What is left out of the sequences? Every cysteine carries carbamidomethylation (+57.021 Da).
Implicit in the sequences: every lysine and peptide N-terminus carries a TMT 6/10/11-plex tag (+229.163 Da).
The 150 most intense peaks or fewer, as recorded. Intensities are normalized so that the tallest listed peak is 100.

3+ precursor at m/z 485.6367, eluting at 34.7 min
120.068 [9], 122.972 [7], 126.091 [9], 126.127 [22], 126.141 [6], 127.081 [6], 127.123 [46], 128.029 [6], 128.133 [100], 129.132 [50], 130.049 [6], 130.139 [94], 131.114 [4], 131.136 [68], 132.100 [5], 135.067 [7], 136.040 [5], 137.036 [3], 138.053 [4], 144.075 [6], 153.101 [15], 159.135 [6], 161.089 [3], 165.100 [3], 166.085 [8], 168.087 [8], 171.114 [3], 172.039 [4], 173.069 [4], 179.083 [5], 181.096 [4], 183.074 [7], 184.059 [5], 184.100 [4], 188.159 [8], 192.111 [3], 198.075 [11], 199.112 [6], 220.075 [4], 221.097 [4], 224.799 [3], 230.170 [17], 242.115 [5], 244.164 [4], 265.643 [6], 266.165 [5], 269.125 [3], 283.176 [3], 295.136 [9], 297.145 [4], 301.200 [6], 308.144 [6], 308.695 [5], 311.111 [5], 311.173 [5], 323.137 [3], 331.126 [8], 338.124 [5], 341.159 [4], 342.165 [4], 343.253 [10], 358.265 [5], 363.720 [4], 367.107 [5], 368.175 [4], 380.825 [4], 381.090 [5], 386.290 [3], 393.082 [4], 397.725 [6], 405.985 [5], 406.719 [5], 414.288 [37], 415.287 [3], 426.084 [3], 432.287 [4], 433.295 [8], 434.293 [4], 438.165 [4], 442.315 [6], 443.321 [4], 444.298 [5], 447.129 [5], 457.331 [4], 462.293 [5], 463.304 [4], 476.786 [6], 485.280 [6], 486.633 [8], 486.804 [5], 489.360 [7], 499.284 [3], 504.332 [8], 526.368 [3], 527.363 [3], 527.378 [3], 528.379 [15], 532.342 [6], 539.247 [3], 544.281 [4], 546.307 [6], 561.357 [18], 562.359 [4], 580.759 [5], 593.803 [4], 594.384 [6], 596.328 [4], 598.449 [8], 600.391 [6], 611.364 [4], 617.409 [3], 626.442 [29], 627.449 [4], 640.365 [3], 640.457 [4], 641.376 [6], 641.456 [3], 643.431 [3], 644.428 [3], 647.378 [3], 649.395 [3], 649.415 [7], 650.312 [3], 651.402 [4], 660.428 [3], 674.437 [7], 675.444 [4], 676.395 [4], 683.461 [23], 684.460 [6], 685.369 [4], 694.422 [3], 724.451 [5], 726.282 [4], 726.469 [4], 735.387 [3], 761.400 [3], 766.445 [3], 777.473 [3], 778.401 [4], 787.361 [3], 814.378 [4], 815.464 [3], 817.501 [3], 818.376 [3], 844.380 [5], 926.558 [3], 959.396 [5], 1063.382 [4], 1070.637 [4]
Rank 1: IALVGPNGAGK (90%)
Chemical formula: C60[13C]8H117N15[15N]2O17 | Precursor error: -9.6 ppm | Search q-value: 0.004 | Source protein: ABC transporter domain-containing protein (HaLaN_10402, A0A699ZFL2) | Residues: 156-166 | Order taken from the database: P6-N7, G10-K11
What each peak is: 126.127 (reporter ion); 127.123 (reporter ion); 128.133 (reporter ion); 129.132 (reporter ion); 130.139 (reporter ion); 131.136 (reporter ion); 230.170 (cleaved tag); 269.125 (int. GPN); 343.253 (b1); 358.265 (y1-18); 386.290 (a2); 414.288 (b2); 415.287 (y2-18); 433.295 (y2); 504.332 (y3); 527.378 (b3); 561.357 (y4); 562.359 (y4 isotope); 598.449 (a4); 626.442 (b4); 627.449 (b4 isotope); 683.461 (b5); 684.460 (b5 isotope)

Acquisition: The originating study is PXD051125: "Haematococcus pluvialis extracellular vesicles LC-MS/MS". Recorded for this sample: organism: Haematococcus pluvialis; material: extracellular vesicles from culture medium; treatment: high light (350 µmol/m2/s) and sodium acetate (45 mM) stress; extract: exosome protein extraction kit, tryptic peptides; method: TMT labelling, HPLC fractionation, LC-MS/MS. Digested with trypsin.